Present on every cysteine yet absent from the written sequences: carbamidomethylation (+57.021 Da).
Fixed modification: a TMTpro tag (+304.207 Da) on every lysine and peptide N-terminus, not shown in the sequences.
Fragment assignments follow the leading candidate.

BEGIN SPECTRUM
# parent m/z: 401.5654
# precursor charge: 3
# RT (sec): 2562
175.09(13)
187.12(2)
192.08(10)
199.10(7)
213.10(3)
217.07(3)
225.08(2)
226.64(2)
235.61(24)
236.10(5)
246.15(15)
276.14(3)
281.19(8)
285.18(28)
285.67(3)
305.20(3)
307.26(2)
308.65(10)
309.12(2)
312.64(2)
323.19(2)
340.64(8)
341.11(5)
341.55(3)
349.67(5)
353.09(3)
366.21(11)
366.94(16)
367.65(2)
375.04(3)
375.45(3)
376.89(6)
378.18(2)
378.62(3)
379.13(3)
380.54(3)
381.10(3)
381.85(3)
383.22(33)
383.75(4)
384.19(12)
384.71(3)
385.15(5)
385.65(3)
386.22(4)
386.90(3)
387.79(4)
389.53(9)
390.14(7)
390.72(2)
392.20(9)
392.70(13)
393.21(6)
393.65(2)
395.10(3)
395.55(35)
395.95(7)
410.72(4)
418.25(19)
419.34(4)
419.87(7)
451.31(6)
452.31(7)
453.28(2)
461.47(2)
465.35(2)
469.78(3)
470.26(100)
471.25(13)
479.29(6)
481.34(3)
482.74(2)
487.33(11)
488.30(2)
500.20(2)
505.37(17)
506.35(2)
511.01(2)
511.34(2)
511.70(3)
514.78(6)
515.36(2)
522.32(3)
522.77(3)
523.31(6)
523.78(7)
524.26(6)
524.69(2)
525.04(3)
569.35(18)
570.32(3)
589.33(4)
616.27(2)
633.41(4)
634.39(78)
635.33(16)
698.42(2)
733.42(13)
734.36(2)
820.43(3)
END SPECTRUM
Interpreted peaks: 175.09 y1 +R; 246.15 y2 +A; 383.22 y3 +H; 192.08 y3²⁺; 470.26 y4 +S; 235.61 y4²⁺; 569.35 y5 +V; 285.18 y5²⁺; 698.42 y6 +E; 418.25 b1 +L; 505.37 b2 +S; 634.39 b3 +E; 733.42 b4 +V; 820.43 b5 +S; 366.21 y3-NH3; 487.33 b2-H2O; 395.55 p-H2O³⁺; 419.34 b1+i; 471.25 y4+i; 488.30 b2-H2O+i; 506.35 b2+i; 570.32 y5+i; 635.33 b3+i; 734.36 b4+i
Top candidate: LSEVSHAR (0.99)
Chemical formula: C45[13C]7H88N14[15N]2O16 | Error: +0.3 ppm | Matched intensity: 59% | Bonds covered: 7 of 7 | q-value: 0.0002 | Measured neutral mass: 1201.674 Da | Residues whose order the peaks leave open: none

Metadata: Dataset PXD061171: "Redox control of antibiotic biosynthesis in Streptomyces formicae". Sample source (organism): Streptomyces formicae. The sample: material: whole-cell biomass; medium: SFM agar; time: 5 days growth. Peptides were generated by digestion with trypsin. Spectra from Orbitrap Eclipse, fragmentation method CID. Expect fragment mass errors of up to 0.5 m/z.